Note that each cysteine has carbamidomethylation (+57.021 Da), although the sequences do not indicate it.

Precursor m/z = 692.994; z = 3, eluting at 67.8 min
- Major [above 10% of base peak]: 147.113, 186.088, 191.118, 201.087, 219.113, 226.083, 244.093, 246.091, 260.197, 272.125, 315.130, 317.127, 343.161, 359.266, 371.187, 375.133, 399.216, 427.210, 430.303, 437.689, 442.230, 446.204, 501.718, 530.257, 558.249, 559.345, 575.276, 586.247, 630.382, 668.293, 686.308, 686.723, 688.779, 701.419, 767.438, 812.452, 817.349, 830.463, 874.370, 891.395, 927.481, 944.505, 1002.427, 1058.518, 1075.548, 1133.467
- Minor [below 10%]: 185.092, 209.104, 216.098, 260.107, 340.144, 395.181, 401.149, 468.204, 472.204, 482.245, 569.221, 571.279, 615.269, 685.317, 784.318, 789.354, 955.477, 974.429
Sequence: AFAHMQMGQMNEAAEAVLK
P(correct): 99%
Runners-up: none in contention
Molecular formula: C88H141N25O27S3
Calculated monoisotopic mass: 2075.9591 Da
Intensity explained: 84%
Backbone bonds with an ion: 16 of 18
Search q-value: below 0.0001
From protein: Tetratricopeptide repeat protein (MXAN_4208, Q1D4P0)
Position in protein: 71-89
Species: Myxococcus xanthus
Order not fixed by the main ion series: A1-F2, A3-H4
Peak identities:
- 147.113: y1
- 186.088: internal-GQ
- 191.118: a2
- 201.087: internal-EA
- 209.104: internal-AH
- 216.098: internal-NE-CO
- 219.113: b2
- 226.083: internal-NE-H2O
- 244.093: internal-NE
- 246.091: internal-MN
- 260.107: internal-MQ
- 260.197: y2
- 272.125: internal-EAA
- 315.130: internal-NEA
- 317.127: internal-QMG
- 340.144: internal-AHM
- 343.161: internal-AAEA
- 359.266: y3
- 375.133: internal-MNE
- 399.216: a4
- 427.210: b4
- 430.303: y4
- 437.689: b8²⁺
- 468.204: internal-AHMQ
- 501.718: b9²⁺
- 530.257: a5
- 558.249: b5
- 559.345: y5
- 630.382: y6
- 668.293: b6-H2O
- 686.308: b6
- 688.779: b12²⁺
- 701.419: y7
- 789.354: a7
- 812.452: y8-H2O
- 817.349: b7
- 830.463: y8
- 874.370: b8
- 927.481: y9-NH3
- 944.505: y9
- 974.429: a9
- 1002.427: b9
- 1058.518: y10-NH3
- 1075.548: y10
- 1133.467: b10

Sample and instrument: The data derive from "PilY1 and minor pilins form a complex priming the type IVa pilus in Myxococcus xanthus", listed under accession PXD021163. The sample comes from Myxococcus xanthus DK 1622. Recorded for this sample: strain: DK1622 derivative. Proteolytic enzyme: trypsin. Mass spectrometer used: Q Exactive.